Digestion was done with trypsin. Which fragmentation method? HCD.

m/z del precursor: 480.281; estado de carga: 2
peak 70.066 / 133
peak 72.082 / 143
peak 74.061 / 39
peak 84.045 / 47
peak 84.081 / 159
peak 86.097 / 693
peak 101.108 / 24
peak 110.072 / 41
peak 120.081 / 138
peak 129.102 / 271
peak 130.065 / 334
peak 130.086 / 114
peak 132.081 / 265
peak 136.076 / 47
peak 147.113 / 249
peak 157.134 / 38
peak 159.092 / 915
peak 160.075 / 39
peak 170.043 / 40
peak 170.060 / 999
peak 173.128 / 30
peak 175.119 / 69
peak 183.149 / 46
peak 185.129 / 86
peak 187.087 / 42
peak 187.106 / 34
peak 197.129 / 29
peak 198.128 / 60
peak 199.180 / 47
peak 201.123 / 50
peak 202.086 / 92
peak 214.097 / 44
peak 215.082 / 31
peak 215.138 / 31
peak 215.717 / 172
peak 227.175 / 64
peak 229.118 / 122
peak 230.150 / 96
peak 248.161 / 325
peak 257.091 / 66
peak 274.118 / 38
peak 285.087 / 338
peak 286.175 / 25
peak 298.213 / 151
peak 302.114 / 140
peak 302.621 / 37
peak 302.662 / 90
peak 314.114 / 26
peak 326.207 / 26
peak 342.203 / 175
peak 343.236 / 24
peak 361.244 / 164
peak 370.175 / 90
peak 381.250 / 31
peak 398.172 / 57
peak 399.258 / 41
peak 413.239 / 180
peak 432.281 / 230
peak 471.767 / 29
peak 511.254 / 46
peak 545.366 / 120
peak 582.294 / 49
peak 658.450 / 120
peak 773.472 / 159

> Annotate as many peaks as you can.
m/z 159.092: imm W
m/z 86.097: imm L/I
m/z 248.161: y2
m/z 129.102: y1-H2O
m/z 147.113: y1
m/z 432.281: y4
m/z 413.239: internal-DLLA
m/z 342.203: internal-DLL
m/z 361.244: y3
m/z 84.081: imm K-NH3
m/z 773.472: y7
m/z 298.213: internal-LLA
m/z 302.114: b2
m/z 658.450: y6
m/z 545.366: y5
m/z 130.086: y1-NH3
m/z 230.150: y2-H2O
m/z 399.258: internal-LALT
m/z 74.061: imm T
m/z 274.118: a2
m/z 471.767: parent-NH3^2
m/z 286.175: internal-ALT
m/z 101.108: imm K
m/z 343.236: y3-H2O

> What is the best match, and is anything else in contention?
WDLLALTK [very high, 99%]

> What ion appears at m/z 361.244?
The peak at m/z 361.244 is the ion y3, which here means the last 3 residues (LTK), charge 1+.